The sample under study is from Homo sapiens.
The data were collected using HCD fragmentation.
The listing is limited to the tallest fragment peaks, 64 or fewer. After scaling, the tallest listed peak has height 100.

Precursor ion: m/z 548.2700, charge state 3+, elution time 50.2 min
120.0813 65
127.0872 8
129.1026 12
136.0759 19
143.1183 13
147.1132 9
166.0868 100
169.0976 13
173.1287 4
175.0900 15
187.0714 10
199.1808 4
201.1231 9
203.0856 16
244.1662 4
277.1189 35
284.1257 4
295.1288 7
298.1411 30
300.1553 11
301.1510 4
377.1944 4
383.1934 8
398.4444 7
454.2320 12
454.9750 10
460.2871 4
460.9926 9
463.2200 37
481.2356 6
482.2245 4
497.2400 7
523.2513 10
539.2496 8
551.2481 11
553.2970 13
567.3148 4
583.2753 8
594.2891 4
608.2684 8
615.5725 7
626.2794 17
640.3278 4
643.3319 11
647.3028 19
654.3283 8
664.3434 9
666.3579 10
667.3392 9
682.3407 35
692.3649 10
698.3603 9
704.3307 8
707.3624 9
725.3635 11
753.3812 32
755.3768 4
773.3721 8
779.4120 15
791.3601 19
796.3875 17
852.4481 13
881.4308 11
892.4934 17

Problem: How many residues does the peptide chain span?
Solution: It contains 17 residues.

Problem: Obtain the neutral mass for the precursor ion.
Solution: 1641.788 Da [(m/z − 1.00728) × 3].

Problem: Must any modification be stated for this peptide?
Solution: No, none to report.

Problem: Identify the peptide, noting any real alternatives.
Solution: ADLPEGVAVSGPSPAEF
Confidence: very high, 99%

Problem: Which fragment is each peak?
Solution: [(120.0813, "immonium F"), (166.0868, "y1+"), (169.0976, "internal-PA"), (187.0714, "b2+"), (277.1189, "y2-H2O+"), (284.1257, "internal-PEG"), (295.1288, "y2+"), (298.1411, "internal-PAE"), (300.1553, "b3+"), (383.1934, "internal-PEGV"), (454.2320, "internal-PEGVA"), (463.2200, "y4+"), (482.2245, "internal-PSPAE"), (553.2970, "internal-PEGVAV"), (583.2753, "b6+"), (647.3028, "y6+"), (682.3407, "b7+"), (704.3307, "y7+"), (753.3812, "b8+"), (791.3601, "y8+"), (852.4481, "b9+")]

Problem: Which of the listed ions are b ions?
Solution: b2, b3, b6, b7, b8 and b9.